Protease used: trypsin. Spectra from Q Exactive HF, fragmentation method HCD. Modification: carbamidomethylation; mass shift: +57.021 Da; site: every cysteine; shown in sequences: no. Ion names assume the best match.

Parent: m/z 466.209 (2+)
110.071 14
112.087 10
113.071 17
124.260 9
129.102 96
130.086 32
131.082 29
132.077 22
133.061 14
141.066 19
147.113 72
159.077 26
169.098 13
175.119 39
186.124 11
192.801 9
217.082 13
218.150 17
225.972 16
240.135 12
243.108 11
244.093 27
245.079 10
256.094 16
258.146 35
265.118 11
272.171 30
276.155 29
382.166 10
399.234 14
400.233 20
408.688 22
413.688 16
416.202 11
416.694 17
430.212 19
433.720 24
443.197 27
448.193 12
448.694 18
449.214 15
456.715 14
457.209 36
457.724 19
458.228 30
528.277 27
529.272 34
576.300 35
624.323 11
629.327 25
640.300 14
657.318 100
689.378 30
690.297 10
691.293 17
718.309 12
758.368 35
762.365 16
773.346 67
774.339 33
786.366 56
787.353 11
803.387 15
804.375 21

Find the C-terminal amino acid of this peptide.
Arginine, written R.

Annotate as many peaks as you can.
y6 (773.346), y1 (175.119), precursor-H2O^2+ (457.209), y4 (529.272), y2 (272.171), a2 (131.082), b2 (159.077), y3 (400.233), b2-H2O (141.066), b3-H2O (256.094), y5-H2O (640.300), immonium R-NH3 (112.087)

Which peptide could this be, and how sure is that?
GTDEEQPR (very high)

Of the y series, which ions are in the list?
y1, y2, y3, y4 and y6.

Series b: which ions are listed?
b2.

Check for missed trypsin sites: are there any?
Missed cleavages: none.